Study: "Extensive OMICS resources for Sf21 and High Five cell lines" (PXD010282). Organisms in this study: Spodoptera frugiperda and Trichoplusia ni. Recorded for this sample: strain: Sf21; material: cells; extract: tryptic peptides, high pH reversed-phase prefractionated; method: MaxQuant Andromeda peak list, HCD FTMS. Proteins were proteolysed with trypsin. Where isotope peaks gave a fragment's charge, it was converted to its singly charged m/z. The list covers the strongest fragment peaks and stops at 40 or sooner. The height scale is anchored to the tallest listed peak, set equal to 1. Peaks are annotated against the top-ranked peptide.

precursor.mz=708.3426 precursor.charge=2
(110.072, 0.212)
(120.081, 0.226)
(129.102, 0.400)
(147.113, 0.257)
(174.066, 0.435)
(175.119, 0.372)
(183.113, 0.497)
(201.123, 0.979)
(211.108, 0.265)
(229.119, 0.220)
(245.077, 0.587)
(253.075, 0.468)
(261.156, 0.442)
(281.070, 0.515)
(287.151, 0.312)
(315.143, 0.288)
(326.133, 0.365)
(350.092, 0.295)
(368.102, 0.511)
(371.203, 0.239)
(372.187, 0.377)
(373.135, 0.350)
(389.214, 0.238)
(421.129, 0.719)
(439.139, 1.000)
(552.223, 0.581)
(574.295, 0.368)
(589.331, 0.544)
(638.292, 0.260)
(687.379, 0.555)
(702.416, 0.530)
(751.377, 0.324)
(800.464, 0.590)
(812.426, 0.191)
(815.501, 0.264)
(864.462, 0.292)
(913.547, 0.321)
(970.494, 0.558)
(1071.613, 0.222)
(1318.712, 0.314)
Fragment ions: 175.119 (y1), 638.292 (y6), 751.377 (y7), 864.462 (y8), 281.070 (b2), 368.102 (b3), 439.139 (b4), 552.223 (b5), 574.295 (y6-CH4SO), 687.379 (y7-CH4SO), 800.464 (y8-CH4SO), 913.547 (y9-CH4SO), 1071.613 (y11-CH4SO), 350.092 (b3-H2O), 421.129 (b4-H2O), 253.075 (a2), 110.072 (immonium H)
Potential peptides:
- C(pyrocam)HSALLLATM(ox)GSR | more likely than not